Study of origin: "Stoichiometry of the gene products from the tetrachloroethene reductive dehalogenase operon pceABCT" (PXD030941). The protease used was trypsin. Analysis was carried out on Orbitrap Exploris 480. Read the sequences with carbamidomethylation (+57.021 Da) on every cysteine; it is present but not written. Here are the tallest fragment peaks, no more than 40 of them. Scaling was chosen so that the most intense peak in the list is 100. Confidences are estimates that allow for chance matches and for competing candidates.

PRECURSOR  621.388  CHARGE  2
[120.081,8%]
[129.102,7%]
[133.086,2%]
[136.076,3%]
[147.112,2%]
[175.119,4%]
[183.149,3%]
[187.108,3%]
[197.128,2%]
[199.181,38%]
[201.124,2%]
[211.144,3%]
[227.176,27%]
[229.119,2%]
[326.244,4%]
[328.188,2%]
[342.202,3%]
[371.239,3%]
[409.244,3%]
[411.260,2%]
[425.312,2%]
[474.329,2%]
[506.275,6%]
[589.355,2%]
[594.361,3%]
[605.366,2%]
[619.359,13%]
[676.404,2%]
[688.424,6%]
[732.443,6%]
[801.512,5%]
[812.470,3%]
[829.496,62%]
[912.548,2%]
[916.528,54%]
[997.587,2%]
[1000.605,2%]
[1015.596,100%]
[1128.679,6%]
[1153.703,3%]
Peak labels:
m/z 175.12: y1
m/z 183.15: internal PL-28
m/z 187.11: internal VS
m/z 199.18: a2
m/z 201.12: internal LS
m/z 211.14: internal PL
m/z 227.18: b2
m/z 326.24: b3
m/z 411.26: internal SPLL
m/z 506.28: y4
m/z 619.36: y5
m/z 732.44: y6
m/z 812.47: y7-17
m/z 829.50: y7
m/z 916.53: y8
m/z 997.59: y9-18
m/z 1015.60: y9
m/z 1128.68: y10
Peptide: IIVSPLLSLMR
Estimated probability: 99%
Modified residues: none
Calculated monoisotopic mass: 1240.7577 Da
Matched intensity: 83%
Bond coverage: 8 of 10
Termini: one end was not made by the enzyme
Order taken from the database: S8-M10